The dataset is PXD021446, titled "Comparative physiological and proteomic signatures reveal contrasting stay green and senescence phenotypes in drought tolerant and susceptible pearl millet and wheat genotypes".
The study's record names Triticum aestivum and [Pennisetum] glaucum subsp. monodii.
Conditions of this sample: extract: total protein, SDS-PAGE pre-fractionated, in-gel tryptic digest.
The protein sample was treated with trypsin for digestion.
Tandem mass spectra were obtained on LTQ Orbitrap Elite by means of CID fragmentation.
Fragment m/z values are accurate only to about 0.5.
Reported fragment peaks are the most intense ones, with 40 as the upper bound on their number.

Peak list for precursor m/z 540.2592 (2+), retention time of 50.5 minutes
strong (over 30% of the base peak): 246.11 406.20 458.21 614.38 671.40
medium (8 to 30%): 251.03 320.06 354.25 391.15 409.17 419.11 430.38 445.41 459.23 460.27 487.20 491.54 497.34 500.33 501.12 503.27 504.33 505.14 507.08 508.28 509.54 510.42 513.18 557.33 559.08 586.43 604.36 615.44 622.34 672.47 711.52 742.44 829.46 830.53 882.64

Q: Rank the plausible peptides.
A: YSSAGGVPDAR (almost certain, 99%)

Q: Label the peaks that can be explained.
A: 458.21: y4; 671.40: y7; 406.20: y9-H2O++; 614.38: y6; 246.11: y2; 829.46: y9; 459.23: y4 isotope; 622.34: b7; 672.47: y7 isotope; 742.44: y8; 391.15: b4-H2O; 615.44: y6 isotope; 604.36: b7-H2O; 830.53: y9 isotope; 557.33: y5; 409.17: b4; 251.03: b2